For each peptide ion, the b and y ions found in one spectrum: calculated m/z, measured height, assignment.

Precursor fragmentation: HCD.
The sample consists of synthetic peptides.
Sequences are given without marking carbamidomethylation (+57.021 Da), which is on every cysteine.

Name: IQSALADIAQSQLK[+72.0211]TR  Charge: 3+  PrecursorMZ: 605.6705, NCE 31
[175.119,94] <y1>|[242.150,36] <b2>|
[276.167,74] <y2>|[295.187,1] <y4^2>|
[329.182,25] <b3>|[400.219,29] <b4>|
[402.732,9] <y6^2>|[466.762,8] <y7^2>|
[476.283,35] <y3>|[513.303,9] <b5>|
[589.367,53] <y4>|[616.336,1] <y10^2>|
[699.367,41] <b7>|[717.425,26] <y5>|
[787.431,22] <y14^2>|[804.457,100] <y6>|
[812.451,33] <b8>|[932.516,49] <y7>|
[1003.553,28] <y8>|[1116.637,4] <y9>|
[1231.664,4] <y10>

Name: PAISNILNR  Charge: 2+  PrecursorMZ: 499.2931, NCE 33
[169.097,88] <b2>|[175.119,20] <y1>|
[282.181,10] <b3>|[289.162,6] <y2>|
[369.213,5] <b4>|[402.246,15] <y3>|
[483.256,2] <b5>|[515.330,11] <y4>|
[596.340,1] <b6>|[629.373,23] <y5>|
[709.424,1] <b7>|[716.405,100] <y6>|
[829.489,85] <y7>|[900.526,72] <y8>

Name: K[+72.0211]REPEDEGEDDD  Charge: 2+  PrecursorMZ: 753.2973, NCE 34
[134.045,15] <y1>|[249.072,28] <y2>|
[357.224,14] <b2>|[478.720,9] <b7^2>|
[486.267,21] <b3>|[712.362,30] <b5>|
[827.389,100] <b6>|[956.432,46] <b7>|
[1013.453,35] <b8>|[1142.496,31] <b9>|
[1257.523,17] <b10>

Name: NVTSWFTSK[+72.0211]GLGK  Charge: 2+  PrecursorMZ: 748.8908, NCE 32
[147.113,33] <y1>|[204.134,54] <y2>|
[214.119,100] <b2>|[315.166,17] <b3>|
[317.218,6] <y3>|[331.198,3] <y6^2>|
[374.240,50] <y4>|[574.356,55] <y5>|
[591.811,6] <y10^2>|[762.436,64] <y7>|
[909.504,77] <y8>|[1095.583,27] <y9>|
[1123.542,10] <b9>|[1182.615,29] <y10>|
[1283.663,48] <y11>

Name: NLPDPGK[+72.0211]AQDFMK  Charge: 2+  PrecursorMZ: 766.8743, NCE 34
[147.113,43] <y1>|[228.134,92] <b2>|
[278.153,13] <y2>|[425.222,11] <y3>|
[547.271,68] <y9^2>|[653.311,8] <y11^2>|
[709.853,10] <y12^2>|[739.344,23] <y6>|
[996.482,18] <y8>|[1093.535,100] <y9>|
[1305.614,26] <y11>